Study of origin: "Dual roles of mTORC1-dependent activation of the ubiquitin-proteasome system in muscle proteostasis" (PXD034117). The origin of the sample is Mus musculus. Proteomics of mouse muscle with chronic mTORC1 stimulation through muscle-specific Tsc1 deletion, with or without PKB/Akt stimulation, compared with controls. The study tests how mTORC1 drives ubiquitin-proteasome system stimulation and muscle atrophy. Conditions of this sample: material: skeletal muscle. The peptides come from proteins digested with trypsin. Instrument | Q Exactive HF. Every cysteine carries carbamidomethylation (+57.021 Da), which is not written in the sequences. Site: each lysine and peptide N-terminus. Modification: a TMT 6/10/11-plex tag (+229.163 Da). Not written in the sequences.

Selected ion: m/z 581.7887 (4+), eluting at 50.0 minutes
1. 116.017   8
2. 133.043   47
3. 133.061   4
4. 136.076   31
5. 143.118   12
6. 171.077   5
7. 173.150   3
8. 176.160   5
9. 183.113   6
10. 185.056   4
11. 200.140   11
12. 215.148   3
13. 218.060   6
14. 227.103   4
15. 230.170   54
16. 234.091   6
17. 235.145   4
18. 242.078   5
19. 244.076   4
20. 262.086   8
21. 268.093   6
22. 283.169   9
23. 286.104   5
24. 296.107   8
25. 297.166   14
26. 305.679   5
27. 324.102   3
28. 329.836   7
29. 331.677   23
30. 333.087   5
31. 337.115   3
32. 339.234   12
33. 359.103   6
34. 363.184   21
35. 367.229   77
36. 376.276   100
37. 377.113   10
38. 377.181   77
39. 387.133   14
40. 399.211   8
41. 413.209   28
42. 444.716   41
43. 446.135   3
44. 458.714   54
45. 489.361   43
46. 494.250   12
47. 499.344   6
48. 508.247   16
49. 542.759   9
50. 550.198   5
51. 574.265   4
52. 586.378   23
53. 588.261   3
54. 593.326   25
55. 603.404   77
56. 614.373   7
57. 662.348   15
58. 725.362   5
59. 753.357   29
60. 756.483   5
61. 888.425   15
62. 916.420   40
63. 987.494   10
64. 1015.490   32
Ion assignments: 376.276 -> y1 +K, 489.361 -> y2 +L, 603.404 -> y3 +N, 367.229 -> b1 +H, 593.326 -> b3 +PE, 297.166 -> b3^2, 753.357 -> b4 +C, 377.181 -> b4^2, 916.420 -> b5 +Y, 458.714 -> b5^2, 1015.490 -> b6 +V, 508.247 -> b6^2, 588.261 -> b7^2 +C, 586.378 -> y3-NH3, 756.483 -> y5-NH3, 339.234 -> a1, 725.362 -> a4, 888.425 -> a5, 987.494 -> a6, 218.060 -> internal-CG, 227.103 -> internal-PE, 234.091 -> internal-CT-CO, 244.076 -> internal-CT-H2O, 262.086 -> internal-CT, 296.107 -> internal-CY-CO, 324.102 -> internal-CY, 333.087 -> internal-DCG, 359.103 -> internal-CTD-H2O, 377.113 -> internal-CTD, 387.133 -> internal-PEC, 550.198 -> internal-PECY, 133.043 -> Imm-C(cam), 136.076 -> Imm-Y, 230.170 -> intact tag
Hits:
1. HPECYVCTDCGINLK 0.99
PTMs: only the fixed ones; Chemical formula: C93[13C]8H160N24[15N]2O30S3; Calculated monoisotopic mass: 2323.1165 Da; Precursor error: +4.0 ppm; Share of listed intensity explained: 76%; Cleavages seen: 9 of 14; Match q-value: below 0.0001; Protein: PDZ and LIM domain protein 1 (Pdlim1, O70400); Observed mass: 2323.126 Da